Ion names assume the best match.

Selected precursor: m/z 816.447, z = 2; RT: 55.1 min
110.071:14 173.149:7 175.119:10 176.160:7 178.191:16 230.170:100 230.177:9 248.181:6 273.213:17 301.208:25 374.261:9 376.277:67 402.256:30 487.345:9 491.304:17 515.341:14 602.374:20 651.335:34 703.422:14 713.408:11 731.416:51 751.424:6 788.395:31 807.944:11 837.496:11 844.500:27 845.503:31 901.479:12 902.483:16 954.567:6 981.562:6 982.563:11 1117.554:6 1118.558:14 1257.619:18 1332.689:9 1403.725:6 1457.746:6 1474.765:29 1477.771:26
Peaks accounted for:
ion	m/z
y(1)+	376.28
y(2)+	491.30
y(3)+	651.34
y(4)+	788.40
y(5)+	901.48
y(7)+	1117.55
b(1)+	301.21
b(2)+	402.26
b(3)+	515.34
b(4)+	602.37
b(5)+	731.42
b(6)+	844.50
b(7)+	981.56
b(5)-H2O+	713.41
a(1)+	273.21
a(2)+	374.26
a(3)+	487.35
a(5)+	703.42
imm H	110.07
intact tag	230.17
Sequence: (tmt)-ATLSELHC(cam)DK(tmt) 0.99
Formula: C64[13C]8H120N16[15N]2O22S
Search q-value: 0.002
Protein: Hemoglobin subunit beta (HBB, P68871)
Residues: 87-96
Precursor neutral mass: 1630.879 Da

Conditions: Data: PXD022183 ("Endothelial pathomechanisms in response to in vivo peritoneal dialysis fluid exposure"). Organism of origin: Homo sapiens. Peptides were produced with trypsin as the protease. Which instrument and fragmentation? Q Exactive and HCD.